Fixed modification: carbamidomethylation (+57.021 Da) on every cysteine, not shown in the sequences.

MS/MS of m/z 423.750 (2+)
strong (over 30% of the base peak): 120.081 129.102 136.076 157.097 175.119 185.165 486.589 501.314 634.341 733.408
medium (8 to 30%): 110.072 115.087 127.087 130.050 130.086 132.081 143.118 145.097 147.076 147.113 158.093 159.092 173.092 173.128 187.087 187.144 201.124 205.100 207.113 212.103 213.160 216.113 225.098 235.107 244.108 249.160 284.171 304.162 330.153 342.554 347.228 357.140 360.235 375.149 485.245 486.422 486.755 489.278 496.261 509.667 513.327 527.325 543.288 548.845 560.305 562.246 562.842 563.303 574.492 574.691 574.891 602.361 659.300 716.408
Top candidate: IVATDSIK
Conf.: very high, 98%
PTMs: none | Elemental formula: C37H67N9O13 | Calculated mass: 845.4858 Da | Intensity explained: 28% | Neutral mass: 845.485 Da | Residues whose order the peaks leave open: T4-D5, S6-I7
Peak labels: 147.113 -> y1; 347.228 -> y3; 563.303 -> y5; 634.341 -> y6; 733.408 -> y7; 213.160 -> b2; 129.102 -> y1-H2O; 130.086 -> y1-NH3; 185.165 -> a2; 375.149 -> int ATDS

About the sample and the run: The sample was sourced from Phaffia rhodozyma. Sample conditions: strain: CBS 6938; material: cells; time: 12 h culture; extract: K-ε-GG ubiquitin remnant peptide enrichment. The enzyme used for digestion was trypsin. The measurements used Q Exactive HF-X as the mass spectrometer and HCD for fragmentation.